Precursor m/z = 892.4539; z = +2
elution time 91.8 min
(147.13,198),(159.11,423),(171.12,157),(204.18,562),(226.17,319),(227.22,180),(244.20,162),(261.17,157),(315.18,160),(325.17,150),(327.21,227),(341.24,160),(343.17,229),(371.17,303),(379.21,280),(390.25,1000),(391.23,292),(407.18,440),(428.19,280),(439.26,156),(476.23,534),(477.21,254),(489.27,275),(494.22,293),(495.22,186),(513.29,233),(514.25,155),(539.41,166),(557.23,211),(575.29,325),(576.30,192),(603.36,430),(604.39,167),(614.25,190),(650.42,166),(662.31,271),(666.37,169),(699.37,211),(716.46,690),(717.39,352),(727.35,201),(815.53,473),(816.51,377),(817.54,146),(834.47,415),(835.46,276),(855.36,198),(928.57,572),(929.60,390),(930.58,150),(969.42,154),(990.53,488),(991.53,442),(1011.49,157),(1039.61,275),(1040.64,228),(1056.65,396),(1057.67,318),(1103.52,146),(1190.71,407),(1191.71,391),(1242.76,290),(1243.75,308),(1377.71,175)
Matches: no reliable match

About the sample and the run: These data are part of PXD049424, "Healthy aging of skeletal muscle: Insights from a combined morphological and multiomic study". Organism: Homo sapiens. Sample conditions: material: skeletal muscle biopsy; clinical group: healthy (no neuromuscular disorder); extract: whole tissue protein lysate, tryptic digest. Enzyme used for proteolysis: trypsin. How were the spectra acquired? On Orbitrap Fusion Lumos, using HCD. Fragment m/z values are accurate only to about 0.5.